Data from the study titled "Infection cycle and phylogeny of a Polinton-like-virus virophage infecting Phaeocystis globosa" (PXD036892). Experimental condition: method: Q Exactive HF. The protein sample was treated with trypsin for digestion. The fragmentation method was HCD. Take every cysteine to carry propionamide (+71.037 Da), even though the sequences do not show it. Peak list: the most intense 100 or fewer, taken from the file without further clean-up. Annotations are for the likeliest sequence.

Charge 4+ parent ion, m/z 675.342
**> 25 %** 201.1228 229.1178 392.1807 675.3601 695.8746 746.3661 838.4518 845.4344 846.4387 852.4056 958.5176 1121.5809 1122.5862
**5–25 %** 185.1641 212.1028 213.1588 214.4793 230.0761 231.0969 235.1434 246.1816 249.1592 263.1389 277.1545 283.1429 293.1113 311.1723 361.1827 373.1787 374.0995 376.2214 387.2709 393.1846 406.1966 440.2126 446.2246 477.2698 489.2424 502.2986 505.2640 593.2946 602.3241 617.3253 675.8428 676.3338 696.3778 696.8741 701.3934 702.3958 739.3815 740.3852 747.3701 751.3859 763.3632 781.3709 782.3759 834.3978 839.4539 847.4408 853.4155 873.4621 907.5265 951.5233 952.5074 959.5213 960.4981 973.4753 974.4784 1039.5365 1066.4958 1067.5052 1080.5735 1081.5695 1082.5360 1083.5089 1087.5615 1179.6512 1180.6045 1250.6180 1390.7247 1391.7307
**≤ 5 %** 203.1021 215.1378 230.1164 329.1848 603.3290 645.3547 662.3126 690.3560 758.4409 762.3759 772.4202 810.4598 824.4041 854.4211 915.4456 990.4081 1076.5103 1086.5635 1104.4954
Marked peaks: y12(2+) = 695.87, b8 = 852.41, y7 = 838.45, y12(2+) iso1 = 696.38, y5 = 602.32, y8 = 951.52, y9 = 1080.57, y6 = 701.39, b7-H2O = 763.36, internal PNVE = 440.21, y7 iso1 = 839.45, y12(2+) iso2 = 696.87, b10 = 1066.50, internal PNV = 311.17, y9 iso1 = 1081.57, b8 iso1 = 853.42, y10 = 1179.65, y4 = 489.24, y12 = 1390.72, y3 = 361.18, b7 = 781.37, b5 = 593.29, y13-NH3(2+) = 751.39, y12 iso1 = 1391.73, b8-H2O = 834.40, y6 iso1 = 702.40, b10 iso1 = 1067.51, b4 = 446.22, b7 iso1 = 782.38, b6-H2O = 662.31, y5 iso1 = 603.33, internal PNVEIH = 690.36, b8 iso2 = 854.42, y16-NH3(2+) = 915.45
Hits:
1. KSETFSTAVDNQPNVEIHVLQGER	99%
PTMs: none | Elemental formula: C115H184N34O41 | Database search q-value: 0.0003 | Order taken from the database: K1-T4, S6-T7, V9-D10, N11-Q12, P13-N14, G22-R24